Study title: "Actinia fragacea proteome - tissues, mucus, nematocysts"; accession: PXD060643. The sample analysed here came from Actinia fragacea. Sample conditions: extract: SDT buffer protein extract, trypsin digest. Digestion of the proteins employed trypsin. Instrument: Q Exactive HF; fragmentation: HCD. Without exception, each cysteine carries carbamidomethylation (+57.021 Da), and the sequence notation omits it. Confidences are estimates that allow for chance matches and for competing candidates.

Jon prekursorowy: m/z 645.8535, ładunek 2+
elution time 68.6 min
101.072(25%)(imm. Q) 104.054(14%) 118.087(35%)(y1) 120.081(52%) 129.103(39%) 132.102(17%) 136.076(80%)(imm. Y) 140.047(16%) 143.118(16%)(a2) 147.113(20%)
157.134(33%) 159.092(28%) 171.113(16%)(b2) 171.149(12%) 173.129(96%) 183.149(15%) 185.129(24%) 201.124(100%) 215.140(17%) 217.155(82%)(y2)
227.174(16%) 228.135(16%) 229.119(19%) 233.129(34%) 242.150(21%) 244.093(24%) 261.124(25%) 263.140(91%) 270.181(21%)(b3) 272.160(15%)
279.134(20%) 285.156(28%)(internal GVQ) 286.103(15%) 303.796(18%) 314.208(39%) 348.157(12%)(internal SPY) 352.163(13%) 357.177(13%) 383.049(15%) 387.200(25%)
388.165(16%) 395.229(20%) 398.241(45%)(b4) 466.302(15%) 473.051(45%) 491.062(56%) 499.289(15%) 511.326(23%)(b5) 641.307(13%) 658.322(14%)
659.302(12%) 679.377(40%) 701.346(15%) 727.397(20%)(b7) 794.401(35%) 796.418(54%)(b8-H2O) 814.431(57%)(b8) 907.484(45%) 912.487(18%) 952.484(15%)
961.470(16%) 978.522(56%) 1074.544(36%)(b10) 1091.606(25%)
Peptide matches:
  IGVQITDSPYVV	0.99
Precursor mass error: +4.4 ppm | Source protein: phosphoenolpyruvate carboxykinase (GTP) (LOC116303070, A0A6P8IMW7) | Location: 178-189 | Cleavage: one end was not made by the enzyme | Residues whose order the peaks leave open: I1-G2, T6-D7, P9-Y10